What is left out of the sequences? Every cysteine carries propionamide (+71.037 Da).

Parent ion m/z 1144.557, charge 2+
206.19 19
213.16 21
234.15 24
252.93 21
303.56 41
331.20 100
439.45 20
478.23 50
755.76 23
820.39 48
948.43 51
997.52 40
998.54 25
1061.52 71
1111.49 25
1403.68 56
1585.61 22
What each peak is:
  234.15 y2
  331.20 y3
  478.23 y4
  820.39 y7
  948.43 y8
  1061.52 y9
  1403.68 y12
  213.16 b2
  1111.49 b10-17
Best match: VLENNSDLDQVLQDVQM(+15.99)PSK
Assignment confidence: fairly confident, 90%
Elemental formula: C95H158N26O37S
Neutral mass: 2287.099 Da
Order taken from the database: V1-L2, E3-L8, D9-V11, D14-Q16, S19-K20

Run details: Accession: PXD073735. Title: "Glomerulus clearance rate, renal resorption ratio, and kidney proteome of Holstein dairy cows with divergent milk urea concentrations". The sample was sourced from Bos taurus. Conditions of this sample: strain: German Holstein; material: kidney cortex and medulla; medium: total mixed ration, 15% crude protein. Digestion: trypsin. Spectra were acquired on Q Exactive HF.